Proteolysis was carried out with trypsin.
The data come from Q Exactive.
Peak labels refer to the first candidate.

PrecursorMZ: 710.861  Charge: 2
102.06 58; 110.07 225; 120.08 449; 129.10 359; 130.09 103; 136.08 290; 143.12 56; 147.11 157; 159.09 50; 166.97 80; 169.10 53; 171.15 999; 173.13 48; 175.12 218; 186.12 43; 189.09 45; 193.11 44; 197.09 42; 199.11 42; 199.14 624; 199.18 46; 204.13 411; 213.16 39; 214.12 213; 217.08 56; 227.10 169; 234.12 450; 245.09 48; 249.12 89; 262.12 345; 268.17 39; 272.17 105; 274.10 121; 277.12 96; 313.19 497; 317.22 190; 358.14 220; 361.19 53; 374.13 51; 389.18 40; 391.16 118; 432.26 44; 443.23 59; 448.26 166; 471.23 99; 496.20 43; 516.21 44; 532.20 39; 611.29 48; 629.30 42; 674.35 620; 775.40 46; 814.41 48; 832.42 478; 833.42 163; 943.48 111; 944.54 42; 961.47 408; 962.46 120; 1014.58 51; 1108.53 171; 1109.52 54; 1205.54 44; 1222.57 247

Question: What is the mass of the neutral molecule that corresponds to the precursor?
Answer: It is 1419.707 Da, since (m/z − 1.00728) × 2 gives that value.

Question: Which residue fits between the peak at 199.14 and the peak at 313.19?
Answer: Taking the difference yields 114.05, in agreement with asparagine (N), residue mass 114.04.

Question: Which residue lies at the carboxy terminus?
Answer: Lysine, symbol K.

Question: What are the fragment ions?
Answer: 171.15 = a2, 199.14 = b2, 674.35 = y6, 313.19 = b3, 832.42 = y8, 234.12 = int. NF-CO, 120.08 = imm(F), 204.13 = y2, 961.47 = y9, 129.10 = y1-H2O, 262.12 = int. NF, 1222.57 = y11, 358.14 = int. PEM, 214.12 = int. VN, 317.22 = y3, 1108.53 = y10, 227.10 = int. PE, 448.26 = y4, 147.11 = y1, 391.16 = int. NFE, 130.09 = y1-NH3, 471.23 = int. PEMI, 277.12 = int. FE, 249.12 = int. FE-CO, 443.23 = b4-NH3, 102.06 = imm(E), 361.19 = int. VNF, 814.41 = y8-H2O, 775.40 = y7, 1205.54 = y11-NH3, 186.12 = y2-H2O, 199.11 = int. TP, 629.30 = b6-NH3

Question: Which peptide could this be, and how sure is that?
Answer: VVNFEGTPEMIGK [0.99]

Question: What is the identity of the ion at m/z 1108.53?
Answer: The ion at m/z 1108.53 is y10, corresponding to the last 10 residues (FEGTPEMIGK), charge 1+.

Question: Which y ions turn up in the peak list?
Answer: y1, y2, y3, y4, y6, y7, y8, y9, y10 and y11.

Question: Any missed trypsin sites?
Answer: No missed cleavages.

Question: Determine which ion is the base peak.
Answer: m/z 171.15 corresponds to a2, i.e. the first 2 residues (VV), charge 1+, minus CO.